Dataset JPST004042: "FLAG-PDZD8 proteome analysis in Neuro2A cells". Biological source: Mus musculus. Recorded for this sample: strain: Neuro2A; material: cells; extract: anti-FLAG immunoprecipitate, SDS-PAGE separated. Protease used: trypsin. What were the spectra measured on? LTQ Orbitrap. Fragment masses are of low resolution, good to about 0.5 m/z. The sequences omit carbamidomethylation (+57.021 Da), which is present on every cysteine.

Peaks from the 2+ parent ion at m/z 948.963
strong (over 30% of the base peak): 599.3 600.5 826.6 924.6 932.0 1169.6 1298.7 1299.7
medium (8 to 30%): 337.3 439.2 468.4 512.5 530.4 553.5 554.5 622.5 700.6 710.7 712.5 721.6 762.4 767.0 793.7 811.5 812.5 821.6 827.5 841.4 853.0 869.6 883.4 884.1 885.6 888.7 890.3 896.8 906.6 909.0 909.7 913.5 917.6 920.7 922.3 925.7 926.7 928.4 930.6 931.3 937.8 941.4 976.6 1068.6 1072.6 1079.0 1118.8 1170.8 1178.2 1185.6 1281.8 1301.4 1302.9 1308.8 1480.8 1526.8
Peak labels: 712.5: y6+, 826.6: y7+, 1068.6: y9+, 1169.6: y10+, 1298.7: y11+, 1526.8: y13+, 913.5: y16++, 1185.6: b11+, 468.4: b5-H2O+, 811.5: b8-H2O+, 924.6: b9-H2O+, 1480.8: b14-H2O+, 599.3: y5+ or b6+, 827.5: y7+ M+1, 925.7: b9-H2O+ M+1, 1170.8: y10+ M+1, 1299.7: y11+ M+1
Assignment: AGIEDIETLENLSLDQH (99%)
Modifications: none
Calculated monoisotopic mass: 1895.9113 Da
Observed mass: 1895.911 Da
Specificity: one end was not made by the enzyme